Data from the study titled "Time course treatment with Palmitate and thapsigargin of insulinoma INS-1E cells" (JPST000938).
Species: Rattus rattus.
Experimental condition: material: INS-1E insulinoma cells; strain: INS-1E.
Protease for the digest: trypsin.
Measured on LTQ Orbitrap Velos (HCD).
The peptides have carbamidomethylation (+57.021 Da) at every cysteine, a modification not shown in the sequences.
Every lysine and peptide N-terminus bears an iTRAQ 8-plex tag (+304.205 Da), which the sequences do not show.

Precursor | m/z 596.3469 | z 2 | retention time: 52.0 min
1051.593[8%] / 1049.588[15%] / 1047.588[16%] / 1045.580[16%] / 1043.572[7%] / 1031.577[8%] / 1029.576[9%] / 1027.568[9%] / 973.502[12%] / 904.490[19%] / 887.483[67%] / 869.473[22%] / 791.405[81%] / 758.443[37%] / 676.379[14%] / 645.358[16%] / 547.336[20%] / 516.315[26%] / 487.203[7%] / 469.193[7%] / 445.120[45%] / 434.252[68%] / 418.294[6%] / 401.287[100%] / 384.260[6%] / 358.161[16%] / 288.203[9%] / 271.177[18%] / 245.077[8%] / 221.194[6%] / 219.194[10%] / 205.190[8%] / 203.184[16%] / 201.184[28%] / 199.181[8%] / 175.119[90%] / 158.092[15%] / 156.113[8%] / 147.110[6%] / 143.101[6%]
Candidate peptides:
1) EIEDLLR (50%)
2) ELEDLLR (50%)
Measured neutral mass: 1190.679 Da
Annotation, taking the likeliest candidate: y1 (175.12); y2 (288.20); y3 (401.29); y4 (516.32); y5 (645.36); y6 (758.44); b1 (434.25); b2 (547.34); b3 (676.38); b4 (791.41); b5 (904.49); y1-NH3 (158.09); y2-NH3 (271.18); y3-NH3 (384.26); int(ED) (245.08); int(IED) (358.16)